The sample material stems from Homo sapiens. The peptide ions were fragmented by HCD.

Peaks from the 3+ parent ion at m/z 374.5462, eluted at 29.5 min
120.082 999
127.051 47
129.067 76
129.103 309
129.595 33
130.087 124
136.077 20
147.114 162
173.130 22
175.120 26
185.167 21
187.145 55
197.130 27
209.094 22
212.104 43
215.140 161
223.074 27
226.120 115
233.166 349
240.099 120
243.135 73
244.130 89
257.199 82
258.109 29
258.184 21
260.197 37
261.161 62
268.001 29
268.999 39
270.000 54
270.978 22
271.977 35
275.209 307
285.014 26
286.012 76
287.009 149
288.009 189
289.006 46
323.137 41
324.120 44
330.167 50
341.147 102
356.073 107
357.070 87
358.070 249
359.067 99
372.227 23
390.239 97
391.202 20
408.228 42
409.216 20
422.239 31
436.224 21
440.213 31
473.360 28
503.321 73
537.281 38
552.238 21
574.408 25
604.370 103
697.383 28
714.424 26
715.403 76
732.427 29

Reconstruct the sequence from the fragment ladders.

The precursor, m/z 374.5462 with charge state 3+, has neutral mass 1120.617 Da.

Here is the y series, read from the C-terminus and starting from water plus a proton (19.018):
y1 147.114: +128.096 = K
y2 275.209: +128.095 = K
y3 390.239: +115.030 = D
y4 503.321: +113.082 = L/I
y5 604.370: +101.049 = T
y6 732.427: +128.057 = Q
Delta (MH+ - last y): 389.20 = residues left unassigned

Combined: [389.20 Da]QTLDKK. These steps give only the mass of each gap. I and L are not distinguished.

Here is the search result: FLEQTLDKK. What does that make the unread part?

FLE weighs 389.195, for the gap of 389.20.
Its calculated mass is 1120.613 Da, and the precursor gives 1120.617.

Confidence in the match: 99%
Peak annotations:
Imm-F 120.082
y1-H2O 129.103
y2-NH3²⁺ 129.595
y1-NH3 130.087
y1 147.114
int TL-CO 187.145
int TL-H2O 197.130
int TL 215.140
a2 233.166
int EQ-H2O 240.099
int LE 243.135
int DK 244.130
y2-H2O 257.199
int EQ 258.109
y2-NH3 258.184
b2 261.161
y2 275.209
int TLD 330.167
y3-H2O 372.227
y3 390.239
y4 503.321
y5 604.370
y6-H2O 714.424
y6-NH3 715.403
y6 732.427